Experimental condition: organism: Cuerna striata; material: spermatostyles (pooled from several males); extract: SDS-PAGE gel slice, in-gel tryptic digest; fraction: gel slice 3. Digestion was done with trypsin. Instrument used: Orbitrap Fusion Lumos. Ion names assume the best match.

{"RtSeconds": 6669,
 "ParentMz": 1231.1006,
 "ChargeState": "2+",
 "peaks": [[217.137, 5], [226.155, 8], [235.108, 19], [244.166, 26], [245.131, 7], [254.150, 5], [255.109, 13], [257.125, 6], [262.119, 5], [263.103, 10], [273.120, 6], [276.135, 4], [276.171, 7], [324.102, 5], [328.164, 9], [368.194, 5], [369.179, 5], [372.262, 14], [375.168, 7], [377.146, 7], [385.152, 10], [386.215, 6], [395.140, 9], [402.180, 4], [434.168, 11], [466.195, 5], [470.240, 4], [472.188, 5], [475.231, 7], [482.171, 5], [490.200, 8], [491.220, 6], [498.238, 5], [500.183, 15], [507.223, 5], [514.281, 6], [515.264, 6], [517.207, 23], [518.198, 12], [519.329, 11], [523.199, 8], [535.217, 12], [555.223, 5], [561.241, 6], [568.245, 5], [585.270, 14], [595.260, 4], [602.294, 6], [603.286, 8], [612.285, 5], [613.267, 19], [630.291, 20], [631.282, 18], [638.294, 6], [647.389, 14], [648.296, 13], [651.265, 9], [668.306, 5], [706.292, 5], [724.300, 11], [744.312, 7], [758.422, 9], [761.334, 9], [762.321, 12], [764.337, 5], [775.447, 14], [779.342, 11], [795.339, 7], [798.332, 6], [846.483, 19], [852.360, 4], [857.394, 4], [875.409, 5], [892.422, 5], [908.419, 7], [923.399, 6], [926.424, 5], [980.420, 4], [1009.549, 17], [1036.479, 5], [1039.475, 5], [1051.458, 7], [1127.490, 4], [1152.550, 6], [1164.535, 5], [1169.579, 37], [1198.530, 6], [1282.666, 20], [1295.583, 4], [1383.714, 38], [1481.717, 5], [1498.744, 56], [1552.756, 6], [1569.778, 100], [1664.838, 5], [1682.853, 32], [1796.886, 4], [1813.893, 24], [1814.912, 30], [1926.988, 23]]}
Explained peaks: -
Sequences that fit: not identified
Observed mass: 2460.187 Da